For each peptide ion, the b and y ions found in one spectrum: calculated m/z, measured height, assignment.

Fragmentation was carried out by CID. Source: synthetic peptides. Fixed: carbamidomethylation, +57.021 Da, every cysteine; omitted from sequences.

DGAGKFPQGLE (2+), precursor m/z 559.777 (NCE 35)
```text
971.4945, 37 (b10)
946.4993, 3 (y9)
875.4622, 68 (y8)
858.4105, 19 (b9)
818.4407, 14 (y7)
801.3890, 33 (b8)
690.3457, 69 (y6)
673.3304, 5 (b7)
576.2776, 37 (b6)
543.2773, 61 (y5)
502.2640, 7 (y10²⁺)
486.2509, 100 (b10²⁺)
473.7533, 26 (y9²⁺)
446.2245, 4 (y4)
438.2347, 4 (y8²⁺)
429.2092, 56 (b5)
318.1660, 11 (y3)
301.1143, 9 (b4)
261.1445, 8 (y2)
244.0928, 17 (b3)
173.0557, 6 (b2)
```

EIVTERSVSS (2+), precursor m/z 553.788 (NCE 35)
```text
914.4942, 100 (b8)
864.4421, 73 (y8)
815.4258, 7 (b7)
765.3737, 80 (y7)
728.3937, 13 (b6)
664.3260, 27 (y6)
535.2834, 60 (y5)
501.2667, 87 (b9²⁺)
489.2667, 20 (y9²⁺)
457.7507, 27 (b8²⁺)
443.2500, 13 (b4)
432.7247, 27 (y8²⁺)
383.1905, 13 (y7²⁺)
379.1823, 7 (y4)
342.2024, 20 (b3)
243.1339, 27 (b2)
193.0819, 67 (y2)
```

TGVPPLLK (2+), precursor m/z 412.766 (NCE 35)
```text
723.4763, 1 (y7)
666.4549, 6 (y6)
567.3865, 100 (y5)
333.7311, 8 (y6²⁺)
284.1969, 3 (y5²⁺)
258.1448, 33 (b3)
159.0764, 7 (b2)
```